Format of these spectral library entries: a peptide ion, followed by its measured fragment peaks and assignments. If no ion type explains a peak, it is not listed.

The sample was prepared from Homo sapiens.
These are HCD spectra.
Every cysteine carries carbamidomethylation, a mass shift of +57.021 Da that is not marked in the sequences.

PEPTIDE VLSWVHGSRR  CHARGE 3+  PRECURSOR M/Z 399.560
110.072 (17) (H immonium)
112.088 (5) (R-NH3 immonium)
157.109 (4) (y1-H2O)
159.093 (14) (W immonium)
175.120 (41) (y1)
185.166 (57) (a2)
195.089 (5) (int. HG)
213.161 (11) (b2)
237.136 (7) (int. VH)
246.125 (22) (int. SW-CO)
274.120 (38) (int. SW)
298.158 (14) (y5-NH3++)
306.672 (23) (y5++)
347.693 (6) (y6-NH3++)
356.206 (17) (y6++)
438.224 (8) (int. HGSR)
449.247 (11) (y7++)
458.249 (20) (y4-NH3)
475.277 (13) (y4)
483.757 (7) (y8-H2O++)
484.251 (14) (y8-NH3++)
492.762 (100) (y8++)
510.246 (4) (int. SWVH)
540.299 (12) (y9-H2O++)
549.305 (34) (y9++)
595.309 (24) (y5-NH3)
612.336 (12) (y5)
694.378 (11) (y6-NH3)
Probability correct: 99%

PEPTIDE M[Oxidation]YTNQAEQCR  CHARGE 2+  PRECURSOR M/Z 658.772
136.076 (10) (Y immonium)
158.093 (5) (y1-NH3)
175.119 (17) (y1)
198.087 (6) (int. TN-H2O)
216.098 (5) (int. TN)
247.108 (33) (b2-CH4SO)
283.111 (97) (a2)
311.106 (48) (b2)
318.125 (8) (y2-NH3)
335.151 (21) (y2)
348.156 (15) (b3-CH4SO)
394.145 (7) (b3-H2O)
412.154 (13) (b3)
446.183 (6) (y3-NH3)
463.208 (42) (y3)
526.199 (6) (b4)
574.242 (9) (y4-H2O)
592.251 (43) (y4)
663.288 (71) (y5)
774.321 (22) (y6-NH3)
791.348 (30) (y6)
888.366 (17) (y7-NH3)
905.390 (89) (y7)
988.431 (11) (y8-H2O)
989.411 (16) (y8-NH3)
1006.437 (100) (y8)
1169.498 (10) (y9)
Probability correct: 99%